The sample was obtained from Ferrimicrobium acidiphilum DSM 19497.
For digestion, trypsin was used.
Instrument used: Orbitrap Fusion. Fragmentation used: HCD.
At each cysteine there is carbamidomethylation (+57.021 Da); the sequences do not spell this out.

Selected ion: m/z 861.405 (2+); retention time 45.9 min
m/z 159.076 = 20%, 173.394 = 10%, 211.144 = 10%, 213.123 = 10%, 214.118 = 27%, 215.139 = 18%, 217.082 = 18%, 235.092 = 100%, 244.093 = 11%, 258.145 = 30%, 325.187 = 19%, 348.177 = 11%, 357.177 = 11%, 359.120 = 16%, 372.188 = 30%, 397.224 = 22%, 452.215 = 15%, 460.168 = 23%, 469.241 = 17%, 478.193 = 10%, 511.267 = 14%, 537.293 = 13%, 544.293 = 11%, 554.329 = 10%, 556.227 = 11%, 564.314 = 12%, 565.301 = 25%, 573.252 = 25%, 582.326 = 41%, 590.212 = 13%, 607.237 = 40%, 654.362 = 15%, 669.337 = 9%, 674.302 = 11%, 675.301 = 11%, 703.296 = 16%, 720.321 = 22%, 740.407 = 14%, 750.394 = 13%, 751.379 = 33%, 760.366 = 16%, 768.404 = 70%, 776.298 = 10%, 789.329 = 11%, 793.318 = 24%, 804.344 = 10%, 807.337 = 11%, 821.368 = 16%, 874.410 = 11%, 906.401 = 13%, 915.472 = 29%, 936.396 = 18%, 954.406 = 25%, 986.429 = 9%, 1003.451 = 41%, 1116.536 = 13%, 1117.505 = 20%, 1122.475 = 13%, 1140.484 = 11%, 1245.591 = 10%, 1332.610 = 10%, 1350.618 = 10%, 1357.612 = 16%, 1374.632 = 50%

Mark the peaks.
235.092 is y2 | 768.404 is b7 | 1374.632 is b12 | 582.326 is b6 | 751.379 is b7-NH3 | 372.188 is b4 | 258.145 is b3 | 915.472 is b8 | 214.118 is int. VN | 565.301 is b6-NH3 | 954.406 is y8 | 573.252 is y5-H2O | 460.168 is int. TDNE | 397.224 is int. PLW | 159.076 is b2 | 325.187 is int. NPL | 936.396 is y8-H2O | 217.082 is y2-H2O | 215.139 is int. LT | 469.241 is b5 | 359.120 is int. DNE | 1357.612 is b12-NH3 | 760.366 is int. PLWFTD | 452.215 is b5-NH3 | 740.407 is a7 | 511.267 is int. NPLW | 750.394 is b7-H2O | 1122.475 is y9-H2O | 564.314 is b6-H2O | 357.177 is int. NEL | 789.329 is y7-H2O | 1140.484 is y9 | 544.293 is int. PLWF | 244.093 is int. NE | 348.177 is y3 | 807.337 is y7 | 211.144 is int. PL | 1332.610 is y11-H2O | 1245.591 is b11 | 1350.618 is y11 | 554.329 is a6 | 478.193 is int. FTDN

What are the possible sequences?
SAVNPLWFTDNELTD
Reliability: 99%